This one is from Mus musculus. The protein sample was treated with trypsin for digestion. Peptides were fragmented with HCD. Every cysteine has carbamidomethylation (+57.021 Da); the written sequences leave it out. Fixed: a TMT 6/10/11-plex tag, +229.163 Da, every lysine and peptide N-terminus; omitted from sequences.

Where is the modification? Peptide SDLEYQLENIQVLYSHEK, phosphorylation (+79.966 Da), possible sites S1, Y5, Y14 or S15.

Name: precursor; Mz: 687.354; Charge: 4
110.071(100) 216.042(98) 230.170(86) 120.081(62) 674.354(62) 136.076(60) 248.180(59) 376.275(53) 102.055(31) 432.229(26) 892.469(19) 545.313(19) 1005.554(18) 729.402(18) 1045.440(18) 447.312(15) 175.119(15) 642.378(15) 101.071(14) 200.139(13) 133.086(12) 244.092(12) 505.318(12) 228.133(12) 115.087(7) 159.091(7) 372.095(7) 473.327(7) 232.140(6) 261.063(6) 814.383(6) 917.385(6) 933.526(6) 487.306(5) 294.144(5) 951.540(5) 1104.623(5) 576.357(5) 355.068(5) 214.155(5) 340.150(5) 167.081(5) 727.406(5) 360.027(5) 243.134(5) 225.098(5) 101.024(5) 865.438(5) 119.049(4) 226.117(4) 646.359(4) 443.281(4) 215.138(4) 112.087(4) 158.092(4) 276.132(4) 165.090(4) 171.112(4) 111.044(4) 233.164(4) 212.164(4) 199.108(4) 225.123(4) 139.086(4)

The modification is on Y5: SDLEY[Phospho]QLENIQVLYSHEK. Checked against b2 at 432.229, b3 at 545.313 and b4 at 674.354: Y5 fits, no fit for S1. On the basis of y5 at 892.469, y6 at 1005.554 and b6 at 1045.440, the site that fits is Y5, not Y14. Fits Y5, not S15: y4 at 729.402, y5 at 892.469 and y6 at 1005.554.

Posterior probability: 0.99
Matched peaks:
- 376.275: y1
- 505.318: y2
- 642.378: y3
- 729.402: y4
- 892.469: y5
- 1005.554: y6
- 1104.623: y7
- 432.229: b2
- 545.313: b3
- 674.354: b4
- 917.385: b5
- 1045.440: b6
- 487.306: y2-H2O
- 646.359: a4
- 200.139: int NI-CO
- 215.138: int LE-CO
- 225.098: int SH
- 225.123: int LE-H2O
- 228.133: int NI
- 243.134: int LE
- 244.092: int EN
- 372.095: int Y[Phospho]Q
- 101.071: immonium Q
- 102.055: immonium E
- 110.071: immonium H
- 136.076: immonium Y
- 216.042: immonium Y(ph)
- 230.170: cleaved tag